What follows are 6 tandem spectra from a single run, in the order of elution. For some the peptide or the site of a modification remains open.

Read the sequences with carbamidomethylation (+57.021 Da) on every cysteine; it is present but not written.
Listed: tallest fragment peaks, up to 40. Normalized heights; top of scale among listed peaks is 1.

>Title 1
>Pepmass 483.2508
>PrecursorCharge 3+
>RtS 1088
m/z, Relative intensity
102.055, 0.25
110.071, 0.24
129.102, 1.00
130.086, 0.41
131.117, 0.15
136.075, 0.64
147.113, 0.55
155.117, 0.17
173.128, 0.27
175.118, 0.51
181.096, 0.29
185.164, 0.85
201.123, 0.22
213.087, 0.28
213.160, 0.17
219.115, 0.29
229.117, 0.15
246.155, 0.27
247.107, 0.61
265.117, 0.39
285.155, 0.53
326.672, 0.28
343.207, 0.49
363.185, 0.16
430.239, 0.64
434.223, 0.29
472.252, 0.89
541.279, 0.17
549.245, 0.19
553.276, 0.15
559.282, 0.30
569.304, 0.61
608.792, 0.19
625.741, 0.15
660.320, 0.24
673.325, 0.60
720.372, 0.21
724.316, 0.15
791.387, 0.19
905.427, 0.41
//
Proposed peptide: IVETVNNKDASEK via the M+1 peak 0.90
Modifications: none
Precursor neutral mass: 1446.731 Da (M+1 peak)
Identified fragments:
ion	m/z
immonium E	102.055
y1-H2O	129.102
y1-NH3	130.086
y1	147.113
a2	185.164
b2	213.160
y3	363.185
y4	434.223
y5	549.245
y10++	553.276
y11-H2O++	608.792
y6-NH3	660.320
y7	791.387
y8	905.427

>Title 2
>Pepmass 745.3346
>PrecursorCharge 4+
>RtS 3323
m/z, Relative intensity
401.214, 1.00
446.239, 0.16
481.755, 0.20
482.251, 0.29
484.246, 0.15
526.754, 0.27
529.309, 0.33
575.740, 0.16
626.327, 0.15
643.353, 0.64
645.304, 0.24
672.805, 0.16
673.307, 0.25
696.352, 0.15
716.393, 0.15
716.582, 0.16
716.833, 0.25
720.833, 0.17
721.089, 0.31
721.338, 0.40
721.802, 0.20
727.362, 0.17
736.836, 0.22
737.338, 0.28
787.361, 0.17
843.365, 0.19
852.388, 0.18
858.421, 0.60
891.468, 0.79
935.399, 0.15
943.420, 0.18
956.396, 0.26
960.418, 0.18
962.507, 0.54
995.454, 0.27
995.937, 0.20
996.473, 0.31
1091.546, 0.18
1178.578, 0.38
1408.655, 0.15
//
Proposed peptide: ANRAS(ph)YVNHGYEQTESEAFTNKPER 0.95
Modifications: phosphorylation on S5
Error: +3.4 ppm
Precursor neutral mass: 2977.309 Da
Identified fragments:
ion	m/z
y3	401.214
y7++	446.239
y8++	481.755
b5-H3PO4	482.251
b10-H3PO4++	526.754
y4	529.309
b10++	575.740
y5-NH3	626.327
y5	643.353
b6-H3PO4	645.304
b12-H3PO4++	672.805
b12-H3PO4++ isotope	673.307
p-H3PO4++++	720.833
p-H3PO4++++ isotope	721.089
p-H3PO4++++ 2nd isotope	721.338
b12++	721.802
y6-NH3	727.362
b13-H3PO4++	736.836
b13-H3PO4++ isotope	737.338
b14-H3PO4++	787.361
b8-H3PO4	858.421
y7	891.468
b24+++	935.399
y16++	943.420
b8	956.396
y8	962.507
y9	1091.546
y10	1178.578
y12	1408.655

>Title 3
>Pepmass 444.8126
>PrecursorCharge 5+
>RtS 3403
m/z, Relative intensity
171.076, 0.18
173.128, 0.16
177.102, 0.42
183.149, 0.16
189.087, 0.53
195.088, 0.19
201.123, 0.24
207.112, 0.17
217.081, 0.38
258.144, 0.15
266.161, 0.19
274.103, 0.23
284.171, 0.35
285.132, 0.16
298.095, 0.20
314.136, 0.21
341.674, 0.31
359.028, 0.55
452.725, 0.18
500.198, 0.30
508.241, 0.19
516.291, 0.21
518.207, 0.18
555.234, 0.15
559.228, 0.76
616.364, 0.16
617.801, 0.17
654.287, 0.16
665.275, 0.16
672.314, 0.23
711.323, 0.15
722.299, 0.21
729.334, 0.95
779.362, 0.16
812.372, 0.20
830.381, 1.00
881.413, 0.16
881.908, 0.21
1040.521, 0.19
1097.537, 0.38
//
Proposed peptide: AGISEGFEGHHGPITGIDCHK via the M+1 peak 0.99
Modifications: only the fixed ones
Precursor neutral mass: 2219.027 Da (M+1 peak)
Identified fragments:
ion	m/z
int(IS-CO)	173.128
int(SE-CO)	189.087
int(GH)	195.088
int(IS)	201.123
int(SE)	217.081
int(GIS)	258.144
y2-H2O	266.161
int(SEG)	274.103
y2	284.171
int(CH)	298.095
y4	559.228
y11++	617.801
y5	672.314
y6-H2O	711.323
y6	729.334
y14++	779.362
y7-H2O	812.372
y7	830.381
y16++	881.413
y16++ isotope	881.908
y9	1040.521
y10	1097.537

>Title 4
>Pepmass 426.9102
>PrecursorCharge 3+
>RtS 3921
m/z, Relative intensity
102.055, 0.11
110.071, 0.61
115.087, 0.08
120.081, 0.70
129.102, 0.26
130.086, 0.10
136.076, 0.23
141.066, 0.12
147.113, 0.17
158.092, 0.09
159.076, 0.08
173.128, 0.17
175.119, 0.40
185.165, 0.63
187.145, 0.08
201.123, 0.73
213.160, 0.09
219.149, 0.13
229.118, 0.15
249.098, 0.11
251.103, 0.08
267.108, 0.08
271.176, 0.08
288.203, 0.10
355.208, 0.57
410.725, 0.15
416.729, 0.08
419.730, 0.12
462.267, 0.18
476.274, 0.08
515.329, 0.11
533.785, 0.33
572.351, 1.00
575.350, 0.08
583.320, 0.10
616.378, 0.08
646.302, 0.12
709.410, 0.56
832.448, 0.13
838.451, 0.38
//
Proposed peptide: LVDIEHGQVLR 0.75
Precursor neutral mass: 1277.709 Da
Identified fragments:
ion	m/z
immonium E	102.055
immonium H	110.071
y1-NH3	158.092
y1	175.119
a2	185.165
int(DI-CO)	201.123
b2	213.160
int(DI)	229.118
int(EH-H2O)	249.098
int(EH)	267.108
y2-NH3	271.176
y2	288.203
y6++	355.208
y7-H2O++	410.725
y7++	419.730
y8++	476.274
y4	515.329
y9++	533.785
y5	572.351
y10++	583.320
y6	709.410
y7	838.451

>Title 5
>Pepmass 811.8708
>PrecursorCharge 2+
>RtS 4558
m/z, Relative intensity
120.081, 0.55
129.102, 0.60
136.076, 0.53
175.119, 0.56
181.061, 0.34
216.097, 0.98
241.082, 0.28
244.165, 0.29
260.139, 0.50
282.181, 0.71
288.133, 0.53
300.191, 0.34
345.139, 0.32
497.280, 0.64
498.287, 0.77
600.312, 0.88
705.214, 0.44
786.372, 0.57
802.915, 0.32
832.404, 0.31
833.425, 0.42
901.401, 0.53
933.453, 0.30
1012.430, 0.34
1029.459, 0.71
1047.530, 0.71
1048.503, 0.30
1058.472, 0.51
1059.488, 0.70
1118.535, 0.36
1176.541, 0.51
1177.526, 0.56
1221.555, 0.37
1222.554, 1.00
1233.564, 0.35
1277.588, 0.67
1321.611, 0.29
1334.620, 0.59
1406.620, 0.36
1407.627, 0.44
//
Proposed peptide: SKETFQDADVYYR via the M+1 peak 0.90
Modifications: none
Precursor neutral mass: 1621.727 Da (M+1 peak)
Identified fragments:
ion	m/z
immonium F	120.081
immonium Y	136.076
y1	175.119
y4	600.312
y6	786.372
y7	901.401
y8-NH3	1012.430
y8	1029.459
y9	1176.541
y10	1277.588
y11	1406.620
y11 isotope	1407.627

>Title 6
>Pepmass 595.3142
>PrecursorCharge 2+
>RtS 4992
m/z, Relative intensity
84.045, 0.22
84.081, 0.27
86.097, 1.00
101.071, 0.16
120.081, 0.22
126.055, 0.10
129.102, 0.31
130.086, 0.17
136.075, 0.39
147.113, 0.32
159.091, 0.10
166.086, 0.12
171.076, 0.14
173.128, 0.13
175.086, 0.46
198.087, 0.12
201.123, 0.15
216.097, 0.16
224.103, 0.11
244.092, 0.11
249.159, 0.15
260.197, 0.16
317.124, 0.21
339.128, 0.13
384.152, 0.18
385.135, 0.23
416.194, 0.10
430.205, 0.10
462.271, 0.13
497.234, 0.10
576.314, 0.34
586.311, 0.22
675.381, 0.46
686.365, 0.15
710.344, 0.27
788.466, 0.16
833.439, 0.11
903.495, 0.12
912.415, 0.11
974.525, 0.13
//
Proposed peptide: QSADIVNW(ox)LK 0.90
Modifications: oxidation on W8
Error: -0.0 ppm
Precursor neutral mass: 1188.614 Da
Identified fragments:
ion	m/z
immonium Q-NH3	84.045
immonium K-NH3	84.081
immonium L/I	86.097
a1	101.071
y1-H2O	129.102
y1-NH3	130.086
y1	147.113
immonium W	159.091
b2-H2O	198.087
b2	216.097
y2	260.197
int(NW(ox))	317.124
b4-H2O	384.152
b4-NH3	385.135
int(VNW(ox))	416.194
int(NW(ox)L)	430.205
y3	462.271
b5-H2O	497.234
y4	576.314
p-H2O++	586.311
y5	675.381
b7-H2O	710.344
y6	788.466
y7	903.495
b8-H2O	912.415
y8	974.525

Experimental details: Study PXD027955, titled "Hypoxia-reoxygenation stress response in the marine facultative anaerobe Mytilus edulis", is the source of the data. This sample is of Mytilus edulis origin. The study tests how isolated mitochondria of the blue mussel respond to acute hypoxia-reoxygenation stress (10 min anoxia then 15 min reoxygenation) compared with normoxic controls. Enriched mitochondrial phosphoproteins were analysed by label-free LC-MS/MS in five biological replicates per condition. Digestive gland mitochondria; Pro-Q Diamond phosphoprotein enrichment; short SDS-PAGE, in-gel reduction, alkylation, trypsin digestion, StageTip cleanup; nano-LC reversed phase ESI-MS/MS on Q Exactive Plus, label-free. Sample conditions: material: digestive gland mitochondria; extract: phosphoprotein enrichment; treatment: hypoxia-reoxygenation (10 min anoxia, 15 min reoxygenation). Proteins were proteolysed with trypsin.